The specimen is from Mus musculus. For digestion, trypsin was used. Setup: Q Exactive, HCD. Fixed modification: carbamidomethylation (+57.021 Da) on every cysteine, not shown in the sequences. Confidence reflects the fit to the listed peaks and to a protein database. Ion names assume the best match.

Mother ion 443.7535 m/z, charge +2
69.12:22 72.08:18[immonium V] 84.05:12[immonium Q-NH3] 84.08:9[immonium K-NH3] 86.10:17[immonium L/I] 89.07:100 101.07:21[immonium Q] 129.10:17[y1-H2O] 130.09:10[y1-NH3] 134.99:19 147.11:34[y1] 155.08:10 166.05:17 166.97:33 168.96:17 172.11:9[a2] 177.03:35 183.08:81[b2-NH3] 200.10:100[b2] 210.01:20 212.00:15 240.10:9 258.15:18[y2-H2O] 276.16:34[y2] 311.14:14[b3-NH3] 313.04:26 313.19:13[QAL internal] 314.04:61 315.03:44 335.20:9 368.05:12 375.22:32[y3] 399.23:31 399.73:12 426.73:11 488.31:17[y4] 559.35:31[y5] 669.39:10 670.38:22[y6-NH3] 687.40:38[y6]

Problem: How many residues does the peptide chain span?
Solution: The peptide has 8 residues.

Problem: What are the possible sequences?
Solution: AQQALVQ[+0.9840]K, 99%

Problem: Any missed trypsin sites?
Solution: No, none.